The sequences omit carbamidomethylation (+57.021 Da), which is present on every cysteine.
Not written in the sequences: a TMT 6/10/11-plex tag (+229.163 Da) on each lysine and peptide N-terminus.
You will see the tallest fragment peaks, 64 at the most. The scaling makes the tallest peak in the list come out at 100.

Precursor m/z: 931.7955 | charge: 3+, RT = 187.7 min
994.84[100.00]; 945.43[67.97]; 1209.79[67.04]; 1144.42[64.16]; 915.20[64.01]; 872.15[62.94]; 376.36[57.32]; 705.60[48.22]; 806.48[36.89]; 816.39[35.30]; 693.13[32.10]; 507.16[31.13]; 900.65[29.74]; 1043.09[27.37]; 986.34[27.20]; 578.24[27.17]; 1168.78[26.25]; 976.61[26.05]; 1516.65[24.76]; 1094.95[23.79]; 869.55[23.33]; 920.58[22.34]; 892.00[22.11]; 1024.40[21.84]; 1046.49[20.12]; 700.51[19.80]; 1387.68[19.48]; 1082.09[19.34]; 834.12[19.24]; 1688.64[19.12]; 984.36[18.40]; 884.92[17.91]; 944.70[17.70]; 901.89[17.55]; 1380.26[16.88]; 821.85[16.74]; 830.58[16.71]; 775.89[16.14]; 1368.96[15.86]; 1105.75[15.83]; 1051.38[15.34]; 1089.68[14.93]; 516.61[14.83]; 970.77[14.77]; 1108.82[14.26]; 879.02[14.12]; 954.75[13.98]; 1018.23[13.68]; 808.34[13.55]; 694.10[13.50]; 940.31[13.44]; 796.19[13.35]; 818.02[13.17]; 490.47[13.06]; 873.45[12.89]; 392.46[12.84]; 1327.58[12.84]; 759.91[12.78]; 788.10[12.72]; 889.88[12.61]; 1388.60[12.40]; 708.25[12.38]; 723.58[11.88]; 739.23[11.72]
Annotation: y1+ +K 376.36, y2+ +M 507.16, y3+ +A 578.24, y4+ +D 693.13, y5+ +L 806.48, y7+ +AV 976.61, b12++ 830.58, b16++ 994.84, b17++ +L 1051.38, b18++ +D 1108.82, b19++ +A 1144.42, b20++ +M 1209.79, b14-H2O++ 900.65, y4+ M+1 694.10
What it could be: {"FDYESELSWEGSSAAVLDAMK": "90%"}
Calculated monoisotopic mass: 2792.3621 Da; Error: +0.9 ppm; Share of listed intensity explained: 34%; Cleavages seen: 7 of 20; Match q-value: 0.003; Neutral mass: 2792.365 Da

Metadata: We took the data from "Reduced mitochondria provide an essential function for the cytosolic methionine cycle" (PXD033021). Sample: Paratrimastix pyriformis. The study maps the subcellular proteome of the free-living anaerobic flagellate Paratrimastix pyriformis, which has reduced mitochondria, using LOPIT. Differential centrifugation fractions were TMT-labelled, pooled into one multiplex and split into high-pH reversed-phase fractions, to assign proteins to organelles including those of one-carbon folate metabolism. The sample: material: cells; tmt channels: differential centrifugation subcellular fractions (LOPIT). Digested with trypsin. The instrument was Orbitrap Fusion, and the fragmentation method was CID. Fragment m/z values are accurate only to about 0.5.